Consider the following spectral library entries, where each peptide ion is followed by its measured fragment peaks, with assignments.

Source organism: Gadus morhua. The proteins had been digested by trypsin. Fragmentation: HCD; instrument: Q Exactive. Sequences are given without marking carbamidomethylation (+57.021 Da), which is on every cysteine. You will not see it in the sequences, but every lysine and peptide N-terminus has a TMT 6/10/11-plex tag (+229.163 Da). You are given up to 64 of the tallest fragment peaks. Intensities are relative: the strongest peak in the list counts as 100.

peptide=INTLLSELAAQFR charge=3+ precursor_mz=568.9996
115.087;4
120.081;10 (immonium F)
125.220;7
125.229;4
125.236;4
125.237;6
125.240;8
125.258;6
125.277;12
125.280;4
125.287;4
125.296;7
136.076;4
158.092;9 (y1-NH3)
175.119;19 (y1)
183.113;4
184.073;15
185.128;4 (int. LA)
189.087;6 (int. SE-CO)
197.641;10
199.071;5 (int. SE-H2O)
200.103;6 (int. AQ)
217.082;12 (int. SE)
230.170;40 (whole tag)
248.180;27
256.673;5
263.191;9
265.678;6
271.140;5 (int. AAQ)
305.160;10 (y2-NH3)
312.155;4 (int. LSE-H2O)
315.259;8 (a1)
322.187;9 (y2)
330.166;6 (int. LSE)
336.218;4
343.254;20 (b1)
353.274;6
376.275;7
433.219;5 (y3-NH3)
450.245;10 (y3)
456.337;18
457.296;24 (b2)
501.031;7
504.256;4 (y4-NH3)
514.318;9
521.282;42 (y4)
530.350;18 (a3)
540.334;14 (b3-H2O)
558.344;100 (b3)
592.319;70 (y5)
627.402;5
643.433;12 (a4)
653.419;6 (b4-H2O)
671.428;74 (b4)
705.404;37 (y6)
784.512;23 (b5)
834.446;12 (y7)
853.533;16 (b6-H2O)
871.543;10 (b6)
921.478;36 (y8)
972.592;4 (a7)
982.575;7 (b7-H2O)
1000.587;14 (b7)
1034.561;11 (y9)
Chance of being right: 99%

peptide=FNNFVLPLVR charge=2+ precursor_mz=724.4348
110.072;21
120.081;36 (immonium F)
125.224;16
125.234;11
125.242;28
125.245;7
125.252;10
125.263;8
125.271;6
125.280;15
125.283;16
125.290;10
125.299;10
125.309;7
136.076;13
158.092;9 (y1-NH3)
175.119;69 (y1)
176.160;9
183.149;23 (int. LP-CO)
188.159;8
211.144;31 (int. LP)
230.170;100 (whole tag)
248.181;27
257.161;15 (y2-NH3)
274.187;6 (y2)
310.212;8 (int. VLP)
315.259;8
343.254;13
349.244;19 (a1)
376.161;8 (int. NNF)
376.275;25
376.699;8
377.239;23 (b1)
414.291;11
467.297;33 (y4-NH3)
484.324;28 (y4)
491.281;16 (b2)
500.896;10
501.040;10
501.063;6
546.380;7
555.360;6
577.329;10 (a3)
580.382;8 (y5-NH3)
597.408;13 (y5)
605.325;39 (b3)
643.376;16
696.476;12 (y6)
715.921;14 (parent-NH3²⁺)
752.393;71 (b4)
823.466;12 (a5)
843.545;13 (y7)
851.461;78 (b5)
936.548;7 (a6)
957.589;13 (y8)
964.545;58 (b6)
1034.627;11
1071.631;35 (y9)
1174.677;9 (b8)
1218.698;21
1272.707;9
1289.735;54
1290.734;74
1333.442;10
Chance of being right: 99%

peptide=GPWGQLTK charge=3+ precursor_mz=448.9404
110.072;21
120.081;15
125.227;9
125.237;5
125.245;8
125.248;7
125.255;4
125.265;6
125.276;4
125.285;14
125.295;4
125.304;9
125.323;4
158.093;5 (int. GQ-CO)
159.092;9 (immonium W)
175.119;11
176.160;4
186.087;9 (int. GQ)
188.160;6
192.644;4
197.129;6
226.082;4
227.066;5
230.170;74 (whole tag)
244.093;8
248.181;50
254.150;5
255.145;5
271.668;23
287.192;38 (b1)
301.207;6
315.259;5
343.254;7
358.229;16
376.276;67 (y1)
384.245;8 (b2)
433.297;7
443.318;16
453.267;5
459.313;4 (y2-H2O)
470.310;4
471.313;65
477.324;100 (y2)
487.309;5
498.288;31
501.065;7
501.219;5
513.360;9
531.326;6
542.329;38 (a3)
556.403;4
568.309;6
570.324;45 (b3)
572.398;9 (y3-H2O)
584.397;24
590.408;33 (y3)
599.351;6 (a4)
627.346;35 (b4)
644.372;14
727.410;20 (a5)
740.485;5
755.404;38 (b5)
827.484;9
1333.441;4
Chance of being right: 99%

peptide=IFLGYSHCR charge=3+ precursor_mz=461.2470
110.072;61 (immonium H)
112.087;4 (immonium R-NH3)
116.071;3
119.050;6
120.081;35 (immonium F)
125.226;3
125.246;7
125.286;5
125.303;3
136.076;93 (immonium Y)
158.093;4 (y1-NH3)
159.092;3
167.093;3
173.150;4
175.119;26 (y1)
176.160;3
188.160;3
193.097;9
197.104;4 (int. SH-CO)
198.373;4
208.072;3
225.098;16 (int. SH)
230.170;59 (whole tag)
236.608;18 (y3²⁺)
247.178;3
248.181;79
275.118;3
280.124;12 (y4²⁺)
298.097;5 (int. HC)
315.260;24 (a1)
318.123;10 (y2-NH3)
329.239;3
335.150;29 (y2)
342.270;4
343.254;78 (b1)
376.276;18
377.239;5
381.200;3
385.129;6 (int. SHC)
400.276;4
446.333;3
447.313;4
455.182;7 (y3-NH3)
466.776;4
471.313;4
472.209;31 (y3)
490.323;100 (b2)
501.060;3
513.337;3
541.231;5 (y4-H2O)
542.214;7 (y4-NH3)
559.241;62 (y4)
575.413;7 (a3)
603.407;27 (b3)
612.892;4
660.429;60 (b4)
722.305;14 (y5)
761.316;3 (y6-H2O)
762.297;3 (y6-NH3)
779.326;32 (y6)
795.498;8 (a5)
823.491;4 (b5)
892.410;4 (y7)
910.525;3 (b6)
Chance of being right: 99%